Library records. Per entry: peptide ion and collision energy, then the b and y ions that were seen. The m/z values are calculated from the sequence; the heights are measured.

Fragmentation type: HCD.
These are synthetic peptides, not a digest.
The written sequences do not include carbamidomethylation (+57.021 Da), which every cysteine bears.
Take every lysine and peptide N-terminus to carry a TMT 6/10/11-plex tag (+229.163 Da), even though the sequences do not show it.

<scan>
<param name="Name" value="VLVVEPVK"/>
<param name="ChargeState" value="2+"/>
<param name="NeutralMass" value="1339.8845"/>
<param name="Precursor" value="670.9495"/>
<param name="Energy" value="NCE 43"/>
<mass>329.24 376.28 442.32 475.34 541.39 572.40 640.46 701.44 769.50 800.51 866.55 899.58 965.62 1012.66</mass>
<I>92 61 88 7 68 100 28 18 24 15 2 7 2 7</I>
<annotation>"b1" "y1" "b2" "y2" "b3" "y3" "b4" "y4" "b5" "y5" "b6" "y6" "b7" "y7"</annotation>
</scan>

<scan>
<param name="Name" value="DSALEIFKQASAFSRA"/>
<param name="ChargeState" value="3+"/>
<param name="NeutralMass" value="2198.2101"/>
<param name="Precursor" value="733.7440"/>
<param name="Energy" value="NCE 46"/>
<mass>246.16 333.19 345.20 432.23 480.26 503.27 551.29 616.35 638.33 681.91 709.36 745.39 745.93 781.45 824.97 837.42 858.48 860.49 977.54 1005.55</mass>
<I>5 8 56 50 13 74 11 58 17 18 13 100 8 6 6 13 43 10 5 12</I>
<annotation>"y2" "y3" "b1" "b2" "y4" "b3" "y5" "b4" "y6" "b8²⁺" "y7" "b5" "b9²⁺" "b10²⁺" "b11²⁺" "y8" "b6" "b12²⁺" "b14²⁺" "b7"</annotation>
</scan>

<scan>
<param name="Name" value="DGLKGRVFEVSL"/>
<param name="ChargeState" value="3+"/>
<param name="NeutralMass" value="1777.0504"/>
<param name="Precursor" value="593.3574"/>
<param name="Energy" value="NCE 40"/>
<mass>132.10 219.13 345.20 402.22 436.78 465.29 515.30 543.35 592.88 632.38 688.93 717.44 730.93 780.47 906.50</mass>
<I>59 70 71 17 44 24 14 17 40 10 16 100 66 11 10</I>
<annotation>"y1" "y2" "b1" "b2" "b4²⁺" "b5²⁺" "b3" "b6²⁺" "b7²⁺" "y9²⁺" "y10²⁺" "y11²⁺" "b9²⁺" "b10²⁺" "y8"</annotation>
</scan>